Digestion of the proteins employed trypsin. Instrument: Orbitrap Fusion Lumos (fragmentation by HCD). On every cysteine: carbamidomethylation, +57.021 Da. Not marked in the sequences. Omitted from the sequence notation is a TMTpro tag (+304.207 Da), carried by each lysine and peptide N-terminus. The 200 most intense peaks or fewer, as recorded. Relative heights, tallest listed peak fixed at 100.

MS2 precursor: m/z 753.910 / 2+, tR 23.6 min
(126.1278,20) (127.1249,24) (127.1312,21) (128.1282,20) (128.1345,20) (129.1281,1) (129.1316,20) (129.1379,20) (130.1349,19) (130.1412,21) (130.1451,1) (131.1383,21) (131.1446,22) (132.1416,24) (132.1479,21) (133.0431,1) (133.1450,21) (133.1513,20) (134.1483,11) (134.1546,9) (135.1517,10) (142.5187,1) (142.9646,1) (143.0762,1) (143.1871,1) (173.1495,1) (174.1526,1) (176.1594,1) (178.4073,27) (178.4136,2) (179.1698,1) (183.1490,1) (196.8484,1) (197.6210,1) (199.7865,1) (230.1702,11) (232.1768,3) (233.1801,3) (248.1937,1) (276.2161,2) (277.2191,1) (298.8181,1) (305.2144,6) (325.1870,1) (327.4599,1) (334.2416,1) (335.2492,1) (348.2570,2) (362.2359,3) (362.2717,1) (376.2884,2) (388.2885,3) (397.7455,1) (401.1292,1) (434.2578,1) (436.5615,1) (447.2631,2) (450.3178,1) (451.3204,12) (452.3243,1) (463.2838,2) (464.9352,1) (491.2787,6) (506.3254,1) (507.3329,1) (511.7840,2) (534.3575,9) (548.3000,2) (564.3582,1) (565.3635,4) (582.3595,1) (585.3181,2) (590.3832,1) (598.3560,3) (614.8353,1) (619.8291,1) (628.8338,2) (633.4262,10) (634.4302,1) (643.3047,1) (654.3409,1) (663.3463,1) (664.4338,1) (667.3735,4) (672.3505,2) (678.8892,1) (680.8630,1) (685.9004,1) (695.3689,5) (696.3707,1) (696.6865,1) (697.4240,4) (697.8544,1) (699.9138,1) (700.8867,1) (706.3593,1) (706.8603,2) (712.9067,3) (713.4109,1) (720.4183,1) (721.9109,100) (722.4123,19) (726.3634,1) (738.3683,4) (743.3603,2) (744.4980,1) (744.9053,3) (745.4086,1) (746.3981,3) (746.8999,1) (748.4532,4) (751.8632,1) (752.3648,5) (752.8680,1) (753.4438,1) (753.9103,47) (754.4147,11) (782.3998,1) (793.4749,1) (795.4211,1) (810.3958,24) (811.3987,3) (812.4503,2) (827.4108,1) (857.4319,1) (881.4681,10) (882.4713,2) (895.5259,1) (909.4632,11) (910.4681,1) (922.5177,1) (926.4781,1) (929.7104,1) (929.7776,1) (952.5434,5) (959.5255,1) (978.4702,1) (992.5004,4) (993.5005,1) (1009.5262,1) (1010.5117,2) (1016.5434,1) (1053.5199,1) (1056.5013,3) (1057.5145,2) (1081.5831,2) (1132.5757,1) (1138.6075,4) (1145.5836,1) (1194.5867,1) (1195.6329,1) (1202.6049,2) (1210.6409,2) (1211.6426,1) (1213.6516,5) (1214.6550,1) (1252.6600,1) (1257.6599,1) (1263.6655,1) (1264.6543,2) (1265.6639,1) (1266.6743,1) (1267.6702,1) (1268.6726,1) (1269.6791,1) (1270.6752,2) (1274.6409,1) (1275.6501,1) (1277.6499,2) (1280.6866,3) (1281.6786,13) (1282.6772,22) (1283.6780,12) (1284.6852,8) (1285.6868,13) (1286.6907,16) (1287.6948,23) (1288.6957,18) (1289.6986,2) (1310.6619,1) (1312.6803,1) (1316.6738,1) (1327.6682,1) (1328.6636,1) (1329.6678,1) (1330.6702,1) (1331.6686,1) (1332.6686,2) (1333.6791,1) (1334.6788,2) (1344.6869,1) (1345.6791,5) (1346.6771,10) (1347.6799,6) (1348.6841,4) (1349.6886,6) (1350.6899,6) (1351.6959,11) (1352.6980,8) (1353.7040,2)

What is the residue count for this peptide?
Residues: 8.

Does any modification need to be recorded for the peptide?
Yes, namely oxidation on M7.

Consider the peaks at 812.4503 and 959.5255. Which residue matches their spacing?
A gap of 147.0752 fits phenylalanine (F), residue mass 147.0684.

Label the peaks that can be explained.
126.1278 tag reporter, 127.1249 tag reporter, 127.1312 tag reporter, 128.1282 tag reporter, 128.1345 tag reporter, 129.1281 tag reporter, 129.1316 tag reporter, 129.1379 tag reporter, 130.1349 tag reporter, 130.1412 tag reporter, 130.1451 tag reporter, 131.1383 tag reporter, 131.1446 tag reporter, 132.1416 tag reporter, 132.1479 tag reporter, 133.1450 tag reporter, 133.1513 tag reporter, 134.1483 tag reporter, 134.1546 tag reporter, 135.1517 tag reporter, 305.2144 tag ion, 334.2416 a1, 362.2359 b1, 451.3204 y1, 452.3243 y1 iso1, 463.2838 a2, 491.2787 b2, 534.3575 y2-CH4SO, 548.3000 b3, 598.3560 y2, 633.4262 y3-CH4SO, 634.4302 y3-CH4SO iso1, 667.3735 a4, 695.3689 b4, 696.3707 b4 iso1, 697.4240 y3, 721.9109 parent-CH4SO(2+), 722.4123 parent-CH4SO(2+) iso1, 744.9053 parent-H2O(2+), 745.4086 parent-H2O(2+) iso1, 748.4532 y4-CH4SO, 753.9103 parent(2+), 754.4147 parent(2+) iso1, 782.3998 a5, 795.4211 y4-NH3, 810.3958 b5, 811.3987 b5 iso1, 812.4503 y4, 881.4681 a6, 882.4713 a6 iso1, 895.5259 y5-CH4SO, 909.4632 b6, 910.4681 b6 iso1, 952.5434 y6-CH4SO, 959.5255 y5, 992.5004 b7-CH4SO, 993.5005 b7-CH4SO iso1, 1016.5434 y6, 1056.5013 b7, 1081.5831 y7-CH4SO, 1145.5836 y7

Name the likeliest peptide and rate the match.
GEGFDVM(ox)K
Match confidence: confident, 99%
Could also be: none

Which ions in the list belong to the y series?
y1, y2, y3, y4, y5, y6 and y7.

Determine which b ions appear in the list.
b1, b2, b3, b4, b5, b6 and b7.

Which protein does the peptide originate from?
Developmentally-regulated GTP-binding protein 2 (DRG2, P55039), residues 52 to 59.